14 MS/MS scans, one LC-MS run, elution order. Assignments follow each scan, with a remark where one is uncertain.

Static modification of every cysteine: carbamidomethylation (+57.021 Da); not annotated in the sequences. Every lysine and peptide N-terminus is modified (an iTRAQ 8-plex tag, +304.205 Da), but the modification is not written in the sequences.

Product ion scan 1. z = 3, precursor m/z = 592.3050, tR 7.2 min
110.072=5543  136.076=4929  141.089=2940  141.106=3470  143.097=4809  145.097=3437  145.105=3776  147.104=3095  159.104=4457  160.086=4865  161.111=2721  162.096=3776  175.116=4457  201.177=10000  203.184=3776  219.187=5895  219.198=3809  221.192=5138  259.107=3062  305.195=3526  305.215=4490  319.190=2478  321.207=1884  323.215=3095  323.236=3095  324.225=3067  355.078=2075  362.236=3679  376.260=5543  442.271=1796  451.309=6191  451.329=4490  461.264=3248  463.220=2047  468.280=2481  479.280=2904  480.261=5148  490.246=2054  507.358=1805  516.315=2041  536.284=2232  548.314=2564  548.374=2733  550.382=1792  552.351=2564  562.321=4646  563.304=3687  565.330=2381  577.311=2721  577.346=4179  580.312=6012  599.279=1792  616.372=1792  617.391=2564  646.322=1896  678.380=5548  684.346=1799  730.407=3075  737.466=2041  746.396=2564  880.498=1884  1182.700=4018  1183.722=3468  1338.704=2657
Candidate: SSTPSAFDTPPAHR
How sure: 80%
Runners-up: another sequence or form (prob. 20%)
Identified fragments: imm. H = 110.072 | y1 = 175.116 | b2-H2O = 461.264 | b2 = 479.280 | y4 = 480.261 | b3-H2O = 562.321 | y5 = 577.311 | b3 = 580.312 | b5-H2O = 746.396

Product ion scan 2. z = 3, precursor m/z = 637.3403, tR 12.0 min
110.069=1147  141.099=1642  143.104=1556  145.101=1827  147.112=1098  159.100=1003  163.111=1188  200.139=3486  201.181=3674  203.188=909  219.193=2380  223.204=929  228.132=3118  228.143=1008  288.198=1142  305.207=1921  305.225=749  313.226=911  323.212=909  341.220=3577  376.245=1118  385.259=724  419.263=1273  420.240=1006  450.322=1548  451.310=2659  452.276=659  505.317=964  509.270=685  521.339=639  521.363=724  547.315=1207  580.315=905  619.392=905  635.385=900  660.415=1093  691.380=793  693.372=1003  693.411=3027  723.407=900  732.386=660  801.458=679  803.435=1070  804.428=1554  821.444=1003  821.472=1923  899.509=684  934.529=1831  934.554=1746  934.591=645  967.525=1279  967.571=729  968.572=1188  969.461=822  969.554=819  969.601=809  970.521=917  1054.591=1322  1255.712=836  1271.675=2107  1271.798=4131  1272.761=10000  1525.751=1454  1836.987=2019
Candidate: not identified

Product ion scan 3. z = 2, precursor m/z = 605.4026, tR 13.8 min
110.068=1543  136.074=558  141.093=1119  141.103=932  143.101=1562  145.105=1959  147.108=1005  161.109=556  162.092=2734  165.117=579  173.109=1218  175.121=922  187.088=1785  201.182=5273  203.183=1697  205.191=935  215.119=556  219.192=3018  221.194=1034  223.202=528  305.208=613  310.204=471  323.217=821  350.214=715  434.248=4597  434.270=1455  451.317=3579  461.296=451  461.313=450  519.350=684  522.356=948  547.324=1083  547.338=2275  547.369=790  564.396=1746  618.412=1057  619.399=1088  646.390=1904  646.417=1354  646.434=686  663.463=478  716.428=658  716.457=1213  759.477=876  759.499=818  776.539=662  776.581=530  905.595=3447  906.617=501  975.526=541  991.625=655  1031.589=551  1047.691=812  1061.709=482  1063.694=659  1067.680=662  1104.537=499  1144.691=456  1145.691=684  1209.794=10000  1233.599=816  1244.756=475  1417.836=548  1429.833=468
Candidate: none found

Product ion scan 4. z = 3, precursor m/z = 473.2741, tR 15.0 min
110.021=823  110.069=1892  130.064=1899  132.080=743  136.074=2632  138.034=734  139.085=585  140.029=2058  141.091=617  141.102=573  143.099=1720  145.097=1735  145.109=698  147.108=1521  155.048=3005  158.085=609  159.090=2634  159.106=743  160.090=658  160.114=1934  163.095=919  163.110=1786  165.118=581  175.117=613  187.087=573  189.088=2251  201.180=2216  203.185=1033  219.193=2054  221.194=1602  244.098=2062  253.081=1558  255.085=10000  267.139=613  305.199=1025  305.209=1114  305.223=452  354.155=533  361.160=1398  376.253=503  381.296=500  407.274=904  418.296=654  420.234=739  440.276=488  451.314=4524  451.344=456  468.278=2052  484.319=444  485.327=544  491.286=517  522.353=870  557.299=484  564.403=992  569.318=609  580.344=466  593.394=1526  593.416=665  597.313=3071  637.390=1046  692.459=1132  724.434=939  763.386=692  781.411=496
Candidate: YEELGAK
How sure: 75%
Runners-up: another sequence or form (prob. 25%)
Identified fragments: imm. Y = 136.074 | whole tag = 305.209 | a1 = 440.276 | y1 = 451.314 | b1 = 468.278 | y2 = 522.353 | a2 = 569.318 | b2 = 597.313 | y4 = 692.459

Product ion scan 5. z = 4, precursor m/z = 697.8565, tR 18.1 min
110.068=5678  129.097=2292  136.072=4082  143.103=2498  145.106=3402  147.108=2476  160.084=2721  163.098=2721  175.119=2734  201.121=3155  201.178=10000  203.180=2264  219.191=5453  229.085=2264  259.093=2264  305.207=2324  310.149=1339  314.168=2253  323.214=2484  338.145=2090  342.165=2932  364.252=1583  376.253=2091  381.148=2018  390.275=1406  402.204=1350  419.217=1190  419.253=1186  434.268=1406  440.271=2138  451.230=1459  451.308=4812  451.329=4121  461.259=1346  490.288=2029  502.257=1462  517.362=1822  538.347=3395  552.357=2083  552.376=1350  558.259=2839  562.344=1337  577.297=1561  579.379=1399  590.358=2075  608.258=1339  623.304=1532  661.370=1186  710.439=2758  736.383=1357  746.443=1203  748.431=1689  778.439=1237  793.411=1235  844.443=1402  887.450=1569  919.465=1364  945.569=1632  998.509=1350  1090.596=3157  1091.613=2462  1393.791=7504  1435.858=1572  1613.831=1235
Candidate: not identified

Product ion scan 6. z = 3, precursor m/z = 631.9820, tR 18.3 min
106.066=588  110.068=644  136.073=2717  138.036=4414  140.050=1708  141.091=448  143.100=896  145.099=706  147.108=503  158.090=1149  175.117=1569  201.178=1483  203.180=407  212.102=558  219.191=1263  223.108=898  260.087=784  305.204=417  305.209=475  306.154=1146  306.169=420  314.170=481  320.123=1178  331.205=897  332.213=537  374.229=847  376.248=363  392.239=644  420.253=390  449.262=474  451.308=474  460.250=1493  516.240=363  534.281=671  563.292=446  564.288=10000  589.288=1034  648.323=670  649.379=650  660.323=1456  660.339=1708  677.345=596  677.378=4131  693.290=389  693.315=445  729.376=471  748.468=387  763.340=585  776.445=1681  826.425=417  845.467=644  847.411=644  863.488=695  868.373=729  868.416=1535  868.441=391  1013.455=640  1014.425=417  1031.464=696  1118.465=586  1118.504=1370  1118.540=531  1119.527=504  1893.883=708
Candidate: not identified

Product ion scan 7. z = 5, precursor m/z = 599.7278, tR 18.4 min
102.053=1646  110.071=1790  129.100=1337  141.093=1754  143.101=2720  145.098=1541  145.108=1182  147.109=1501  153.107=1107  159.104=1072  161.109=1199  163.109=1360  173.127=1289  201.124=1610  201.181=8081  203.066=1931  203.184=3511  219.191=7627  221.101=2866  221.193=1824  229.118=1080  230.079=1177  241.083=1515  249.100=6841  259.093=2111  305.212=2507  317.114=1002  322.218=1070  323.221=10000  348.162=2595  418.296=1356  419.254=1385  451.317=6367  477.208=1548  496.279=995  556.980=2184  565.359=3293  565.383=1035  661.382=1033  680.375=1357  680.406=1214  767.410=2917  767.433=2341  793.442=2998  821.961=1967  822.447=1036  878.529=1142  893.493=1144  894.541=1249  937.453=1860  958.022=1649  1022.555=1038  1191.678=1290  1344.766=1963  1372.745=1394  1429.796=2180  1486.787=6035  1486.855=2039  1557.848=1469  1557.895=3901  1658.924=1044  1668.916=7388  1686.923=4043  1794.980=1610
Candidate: no reliable match

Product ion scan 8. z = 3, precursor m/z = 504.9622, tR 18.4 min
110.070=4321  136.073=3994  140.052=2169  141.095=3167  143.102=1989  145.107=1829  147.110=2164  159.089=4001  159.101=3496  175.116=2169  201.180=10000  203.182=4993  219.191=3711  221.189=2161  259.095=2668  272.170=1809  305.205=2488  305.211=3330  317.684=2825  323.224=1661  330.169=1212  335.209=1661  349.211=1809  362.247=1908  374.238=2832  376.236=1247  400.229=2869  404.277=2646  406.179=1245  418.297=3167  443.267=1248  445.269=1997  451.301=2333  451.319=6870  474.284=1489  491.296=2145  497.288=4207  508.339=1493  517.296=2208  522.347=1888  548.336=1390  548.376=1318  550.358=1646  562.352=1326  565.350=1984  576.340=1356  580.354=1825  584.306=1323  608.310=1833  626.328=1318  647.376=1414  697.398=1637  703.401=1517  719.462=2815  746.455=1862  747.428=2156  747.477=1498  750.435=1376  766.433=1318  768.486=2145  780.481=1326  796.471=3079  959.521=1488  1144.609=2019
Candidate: unassigned

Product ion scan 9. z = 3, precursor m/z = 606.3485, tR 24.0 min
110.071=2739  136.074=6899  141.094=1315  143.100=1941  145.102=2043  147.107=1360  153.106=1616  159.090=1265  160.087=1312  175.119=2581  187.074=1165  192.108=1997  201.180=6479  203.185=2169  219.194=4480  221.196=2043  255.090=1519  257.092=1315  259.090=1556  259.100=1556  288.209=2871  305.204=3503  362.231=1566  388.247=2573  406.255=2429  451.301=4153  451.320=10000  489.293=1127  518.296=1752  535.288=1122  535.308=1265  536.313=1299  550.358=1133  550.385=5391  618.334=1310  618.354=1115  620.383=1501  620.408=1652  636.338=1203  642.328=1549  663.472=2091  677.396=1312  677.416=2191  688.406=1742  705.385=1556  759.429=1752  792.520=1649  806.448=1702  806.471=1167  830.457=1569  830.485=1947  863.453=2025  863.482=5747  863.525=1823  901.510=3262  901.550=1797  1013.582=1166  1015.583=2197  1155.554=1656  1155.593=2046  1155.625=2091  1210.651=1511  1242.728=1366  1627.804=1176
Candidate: no reliable match

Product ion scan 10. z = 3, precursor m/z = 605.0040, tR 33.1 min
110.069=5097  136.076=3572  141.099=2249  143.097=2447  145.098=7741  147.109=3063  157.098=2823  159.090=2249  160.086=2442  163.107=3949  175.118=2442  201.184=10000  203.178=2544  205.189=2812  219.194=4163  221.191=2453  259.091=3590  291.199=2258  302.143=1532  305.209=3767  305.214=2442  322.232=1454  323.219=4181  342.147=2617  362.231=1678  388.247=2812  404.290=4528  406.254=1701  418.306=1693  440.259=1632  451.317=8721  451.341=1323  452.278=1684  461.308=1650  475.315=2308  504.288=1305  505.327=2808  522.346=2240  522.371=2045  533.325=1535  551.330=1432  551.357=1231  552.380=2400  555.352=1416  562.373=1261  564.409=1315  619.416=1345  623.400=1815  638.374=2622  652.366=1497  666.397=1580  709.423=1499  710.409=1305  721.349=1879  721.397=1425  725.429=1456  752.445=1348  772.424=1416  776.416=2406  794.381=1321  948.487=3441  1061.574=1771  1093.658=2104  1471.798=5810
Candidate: WDDVAGLTEAK
How sure: 40%
Runners-up: another sequence or form (prob. 60%)
Identified fragments: imm. W = 159.090 | whole tag = 305.214 | y1 = 451.317 | y2-NH3 = 505.327 | y2 = 522.346 | b3 = 721.349 | y4 = 752.445 | b6 = 948.487 | b7 = 1061.574

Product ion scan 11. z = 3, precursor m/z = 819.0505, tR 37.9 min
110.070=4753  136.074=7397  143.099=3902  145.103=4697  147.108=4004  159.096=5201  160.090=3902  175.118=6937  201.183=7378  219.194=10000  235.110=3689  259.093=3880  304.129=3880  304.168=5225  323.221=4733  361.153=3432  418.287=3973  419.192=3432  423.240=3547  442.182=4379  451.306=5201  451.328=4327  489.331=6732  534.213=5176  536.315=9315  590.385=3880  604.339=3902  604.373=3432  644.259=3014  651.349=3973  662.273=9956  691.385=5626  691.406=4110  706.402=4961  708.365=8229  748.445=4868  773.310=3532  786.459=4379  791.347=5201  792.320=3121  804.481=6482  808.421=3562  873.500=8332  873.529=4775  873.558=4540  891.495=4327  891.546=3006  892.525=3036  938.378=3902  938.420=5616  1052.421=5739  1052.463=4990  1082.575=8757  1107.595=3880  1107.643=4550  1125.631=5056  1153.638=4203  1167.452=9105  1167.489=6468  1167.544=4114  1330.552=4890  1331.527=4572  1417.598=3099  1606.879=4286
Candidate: unknown

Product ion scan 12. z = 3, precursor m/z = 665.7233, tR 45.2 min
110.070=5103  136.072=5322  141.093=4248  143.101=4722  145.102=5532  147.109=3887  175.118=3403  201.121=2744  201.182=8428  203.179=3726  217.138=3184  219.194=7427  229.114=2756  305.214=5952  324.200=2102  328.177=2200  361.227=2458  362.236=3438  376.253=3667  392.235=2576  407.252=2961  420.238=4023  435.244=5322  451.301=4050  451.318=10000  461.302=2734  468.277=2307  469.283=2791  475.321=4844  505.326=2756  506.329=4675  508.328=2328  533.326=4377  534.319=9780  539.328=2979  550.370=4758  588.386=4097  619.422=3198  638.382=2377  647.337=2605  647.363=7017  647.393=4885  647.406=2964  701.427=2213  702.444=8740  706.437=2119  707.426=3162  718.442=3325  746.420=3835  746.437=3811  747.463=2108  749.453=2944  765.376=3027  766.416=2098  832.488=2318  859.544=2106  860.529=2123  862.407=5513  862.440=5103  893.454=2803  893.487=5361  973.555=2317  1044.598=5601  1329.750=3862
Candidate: DLNVLNAMLGAQK
How sure: 90%
Identified fragments: whole tag = 305.214 | b1 = 420.238 | y1 = 451.318 | a2 = 505.326 | b2 = 533.326 | b3 = 647.363 | y4 = 707.426 | a4 = 718.442 | b4 = 746.437 | b6 = 973.555 | b7 = 1044.598

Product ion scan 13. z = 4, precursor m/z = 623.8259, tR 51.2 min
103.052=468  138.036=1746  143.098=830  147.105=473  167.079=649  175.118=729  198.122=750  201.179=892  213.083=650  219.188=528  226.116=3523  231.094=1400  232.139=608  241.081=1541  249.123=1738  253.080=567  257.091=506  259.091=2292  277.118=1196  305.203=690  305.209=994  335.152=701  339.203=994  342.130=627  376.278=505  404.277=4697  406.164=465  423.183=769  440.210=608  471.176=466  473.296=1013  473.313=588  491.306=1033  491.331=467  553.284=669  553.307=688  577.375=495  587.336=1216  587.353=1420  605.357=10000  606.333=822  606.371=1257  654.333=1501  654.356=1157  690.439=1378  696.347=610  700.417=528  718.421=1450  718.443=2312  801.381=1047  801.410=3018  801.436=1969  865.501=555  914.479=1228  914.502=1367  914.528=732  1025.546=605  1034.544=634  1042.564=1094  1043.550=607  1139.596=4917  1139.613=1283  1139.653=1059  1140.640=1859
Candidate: unknown

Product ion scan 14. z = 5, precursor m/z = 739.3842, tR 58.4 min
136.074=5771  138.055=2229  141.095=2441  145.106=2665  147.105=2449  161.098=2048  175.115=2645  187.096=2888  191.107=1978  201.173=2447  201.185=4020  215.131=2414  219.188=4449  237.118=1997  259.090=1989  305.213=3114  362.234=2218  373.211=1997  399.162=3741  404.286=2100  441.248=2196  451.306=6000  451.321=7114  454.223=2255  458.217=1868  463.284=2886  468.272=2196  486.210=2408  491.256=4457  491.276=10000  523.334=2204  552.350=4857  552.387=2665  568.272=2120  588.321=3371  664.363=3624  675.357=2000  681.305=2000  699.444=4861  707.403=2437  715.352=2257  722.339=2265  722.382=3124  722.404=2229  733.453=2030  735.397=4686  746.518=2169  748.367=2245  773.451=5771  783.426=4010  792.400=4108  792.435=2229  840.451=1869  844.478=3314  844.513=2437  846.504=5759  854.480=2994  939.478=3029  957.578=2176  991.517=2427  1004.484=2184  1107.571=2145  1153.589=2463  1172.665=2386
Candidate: GEPFGPTYTSGDIVGAGINYAAQEFFFTK
How sure: 90%
Identified fragments: imm. Y = 136.074 | whole tag = 305.213 | b1 = 362.234 | y1 = 451.321 | a2 = 463.284 | b2 = 491.276 | b3 = 588.321 | y3 = 699.444 | a4 = 707.403 | b4 = 735.397 | b5 = 792.435 | y4 = 846.504 | b8 = 1153.589

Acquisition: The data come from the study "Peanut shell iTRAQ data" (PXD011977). The sample comes from Arachis hypogaea. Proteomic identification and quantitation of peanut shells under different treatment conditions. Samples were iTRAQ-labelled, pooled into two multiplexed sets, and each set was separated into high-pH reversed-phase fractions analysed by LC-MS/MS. Sample details: run type: fraction series; material: shell; extract: high-pH reversed-phase peptide fraction; itraq channels: mixed treatment conditions. Proteins were cut into peptides with trypsin. Which instrument? TripleTOF 5600.